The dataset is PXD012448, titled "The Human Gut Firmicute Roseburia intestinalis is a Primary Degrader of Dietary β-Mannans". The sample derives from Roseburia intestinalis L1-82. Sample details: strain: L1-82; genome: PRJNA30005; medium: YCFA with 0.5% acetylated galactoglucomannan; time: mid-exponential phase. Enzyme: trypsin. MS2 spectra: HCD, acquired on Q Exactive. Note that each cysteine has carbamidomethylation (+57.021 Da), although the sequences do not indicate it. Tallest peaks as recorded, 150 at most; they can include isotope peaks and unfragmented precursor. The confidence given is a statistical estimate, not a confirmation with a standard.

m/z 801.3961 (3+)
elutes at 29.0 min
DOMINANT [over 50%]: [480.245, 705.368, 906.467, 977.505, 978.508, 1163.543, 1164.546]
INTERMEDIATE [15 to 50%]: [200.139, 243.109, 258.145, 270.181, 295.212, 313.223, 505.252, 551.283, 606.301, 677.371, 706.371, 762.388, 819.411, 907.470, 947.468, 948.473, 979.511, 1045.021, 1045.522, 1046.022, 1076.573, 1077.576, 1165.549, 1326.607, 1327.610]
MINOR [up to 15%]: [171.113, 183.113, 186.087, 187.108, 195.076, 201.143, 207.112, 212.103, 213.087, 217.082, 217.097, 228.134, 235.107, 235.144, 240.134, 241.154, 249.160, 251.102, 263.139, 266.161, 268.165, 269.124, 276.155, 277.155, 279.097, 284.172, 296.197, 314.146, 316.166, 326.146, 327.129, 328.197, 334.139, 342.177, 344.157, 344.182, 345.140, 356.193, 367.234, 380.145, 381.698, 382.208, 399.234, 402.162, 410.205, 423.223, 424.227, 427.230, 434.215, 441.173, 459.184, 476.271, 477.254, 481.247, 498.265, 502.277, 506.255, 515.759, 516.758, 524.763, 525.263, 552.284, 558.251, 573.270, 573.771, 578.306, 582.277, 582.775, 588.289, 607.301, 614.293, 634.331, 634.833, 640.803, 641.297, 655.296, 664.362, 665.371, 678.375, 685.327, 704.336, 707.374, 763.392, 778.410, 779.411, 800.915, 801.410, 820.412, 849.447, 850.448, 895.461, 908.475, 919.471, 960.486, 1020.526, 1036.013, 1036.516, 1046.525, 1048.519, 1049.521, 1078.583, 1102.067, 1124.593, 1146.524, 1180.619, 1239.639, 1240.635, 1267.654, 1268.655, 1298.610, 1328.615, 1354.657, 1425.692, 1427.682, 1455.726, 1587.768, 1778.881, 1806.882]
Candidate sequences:
- RYNATVGGQTDYVAGANIAGFEK: 0.99
Mods: none
Chemical formula: C105H160N30O35
Cleavages seen: 19 of 22
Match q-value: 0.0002
From protein: Glutamate dehydrogenase (gdh, C7G5J4)
Organism: Roseburia intestinalis
Precursor neutral mass: 2401.166 Da
Order not fixed by the main ion series: R1-N3, E22-K23
Assignments: {"171.113": "int(VA)", "186.087": "int(NA)", "200.139": "int(NI-CO)", "201.143": "int(NI-CO) iso1", "217.082": "int(TD)", "228.134": "int(NI)", "235.144": "int(YV-CO)", "243.109": "int(GGQ)", "251.102": "int(DY-CO)", "258.145": "y(2)-H2O", "263.139": "int(YV)", "276.155": "y(2)", "279.097": "int(DY)", "314.146": "int(AGAN)", "327.129": "int(QTD-H2O)", "334.139": "int(GFE)", "342.177": "int(VGGQ)", "344.157": "int(GGQT)", "344.182": "b(6)-H2O++", "345.140": "int(QTD)", "356.193": "int(GANI)", "380.145": "int(TDY)", "381.698": "b(7)++", "402.162": "int(GQTD)", "410.205": "b(8)++", "423.223": "y(3)", "424.227": "y(3) iso1", "434.215": "b(3)", "477.254": "a(4)", "480.245": "y(4)", "481.247": "y(4) iso1", "505.252": "b(4)", "506.255": "b(4) iso1", "515.759": "b(10)-H2O++", "524.763": "b(10)++", "525.263": "b(10)++ iso1", "551.283": "y(5)", "552.284": "y(5) iso1", "573.270": "b(11)-H2O++", "573.771": "b(11)-H2O++ iso1", "578.306": "a(5)", "582.277": "b(11)++", "582.775": "b(11)++ iso1", "588.289": "b(5)-H2O", "606.301": "b(5)", "607.301": "b(5) iso1", "655.296": "b(12)-NH3++", "664.362": "y(6)", "665.371": "y(6) iso1", "677.371": "a(6)", "678.375": "a(6) iso1", "704.336": "b(13)-H2O++", "705.368": "b(6)", "706.371": "b(6) iso1", "707.374": "b(6) iso2", "762.388": "b(7)", "763.392": "b(7) iso1", "778.410": "y(7)", "779.411": "y(7) iso1", "819.411": "b(8)", "820.412": "b(8) iso1", "849.447": "y(8)", "850.448": "y(8) iso1", "906.467": "y(9)", "907.470": "y(9) iso1", "908.475": "y(9) iso2", "919.471": "a(9)", "947.468": "b(9)", "948.473": "b(9) iso1", "960.486": "y(10)-NH3", "977.505": "y(10)", "978.508": "y(10) iso1", "979.511": "y(10) iso2", "1020.526": "a(10)", "1048.519": "b(10)", "1049.521": "b(10) iso1", "1076.573": "y(11)", "1077.576": "y(11) iso1", "1078.583": "y(11) iso2", "1146.524": "b(11)-NH3", "1163.543": "b(11)", "1164.546": "b(11) iso1", "1165.549": "b(11) iso2", "1239.639": "y(12)", "1240.635": "y(12) iso1", "1298.610": "a(12)", "1326.607": "b(12)", "1327.610": "b(12) iso1", "1328.615": "b(12) iso2", "1354.657": "y(13)", "1778.881": "y(18)-H2O"}